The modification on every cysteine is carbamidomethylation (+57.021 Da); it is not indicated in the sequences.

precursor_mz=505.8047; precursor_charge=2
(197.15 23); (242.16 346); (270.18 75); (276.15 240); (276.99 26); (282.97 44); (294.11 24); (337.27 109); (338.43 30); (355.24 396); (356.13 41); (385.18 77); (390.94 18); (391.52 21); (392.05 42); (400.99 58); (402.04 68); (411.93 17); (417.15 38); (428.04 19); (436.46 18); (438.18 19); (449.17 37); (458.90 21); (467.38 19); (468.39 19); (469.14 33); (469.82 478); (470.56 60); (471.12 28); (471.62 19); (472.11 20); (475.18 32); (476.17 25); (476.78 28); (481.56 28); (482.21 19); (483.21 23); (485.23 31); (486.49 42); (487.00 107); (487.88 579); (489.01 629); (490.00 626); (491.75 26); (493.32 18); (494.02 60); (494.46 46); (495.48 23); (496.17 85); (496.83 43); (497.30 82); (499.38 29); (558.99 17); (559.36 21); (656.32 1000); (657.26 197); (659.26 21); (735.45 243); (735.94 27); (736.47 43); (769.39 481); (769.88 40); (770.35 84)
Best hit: LKLPAPDTR (prob. 99%)
Calculated monoisotopic mass: 1009.5920 Da | Share of listed intensity explained: 42% | Bonds covered: 4 of 8 | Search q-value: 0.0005 | Residues whose order the peaks leave open: L1-K2, A5-D7, T8-R9
Peak identities: b2 242.16, y2 276.15, b3-H2O 337.27, b3 355.24, b3 isotope 356.13, y5 559.36, y6 656.32, y6 isotope 657.26, b7 735.45, y7 769.39

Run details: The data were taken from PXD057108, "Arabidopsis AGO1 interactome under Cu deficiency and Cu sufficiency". Source species: Arabidopsis thaliana. Sample details: strain: Col-0; material: seedlings; time: 12 days growth; extract: Strep-Tactin affinity purification of TST-AGO1 complexes. The digesting enzyme was trypsin. Instrument and fragmentation method: Orbitrap Fusion, CID. Fragment masses are of low resolution, good to about 0.5 m/z.